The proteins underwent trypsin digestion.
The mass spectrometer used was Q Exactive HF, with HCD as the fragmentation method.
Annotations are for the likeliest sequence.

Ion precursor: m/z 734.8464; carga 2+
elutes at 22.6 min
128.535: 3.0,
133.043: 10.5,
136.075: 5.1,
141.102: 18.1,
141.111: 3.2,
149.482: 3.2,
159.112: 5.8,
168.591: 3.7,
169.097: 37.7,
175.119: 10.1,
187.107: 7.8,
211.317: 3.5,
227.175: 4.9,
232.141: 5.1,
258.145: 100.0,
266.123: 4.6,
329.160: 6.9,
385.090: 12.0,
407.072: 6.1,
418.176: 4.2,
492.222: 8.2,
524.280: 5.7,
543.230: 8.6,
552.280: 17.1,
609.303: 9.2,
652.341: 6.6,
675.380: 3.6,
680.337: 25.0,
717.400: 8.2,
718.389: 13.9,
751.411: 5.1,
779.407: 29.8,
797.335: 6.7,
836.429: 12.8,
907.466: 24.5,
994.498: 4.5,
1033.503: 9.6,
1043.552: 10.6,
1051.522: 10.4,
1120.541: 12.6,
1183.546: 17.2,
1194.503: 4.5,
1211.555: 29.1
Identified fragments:
y3 +PAA	258.145
y4 +C[Carbamidomethyl]	418.176
b2 +SV	187.107
b5 +EVH	552.280
b6 +G	609.303
b7 +A	680.337
b8 +V	779.407
b9 +G	836.429
b10 +A	907.466
b11 +S	994.498
b12 +G	1051.522
b13 +C[Carbamidomethyl]	1211.555
b2-H2O	169.097
b12-H2O	1033.503
a2	159.112
a7	652.341
a8	751.411
immonium C(cam)	133.043
Best hit: SVEVHGAVGASGC[Carbamidomethyl]PAA 99%
Modifications: carbamidomethylation on C13
Chemical formula: C60H97N19O22S
Source protein: Laminin subunit alpha-5 (LAMA5, O15230)
Protein positions: 3680-3695
Taxon: Homo sapiens
Neutral mass: 1467.678 Da
Residues the ladder does not order: S1-V2, E3-H5, P14-A16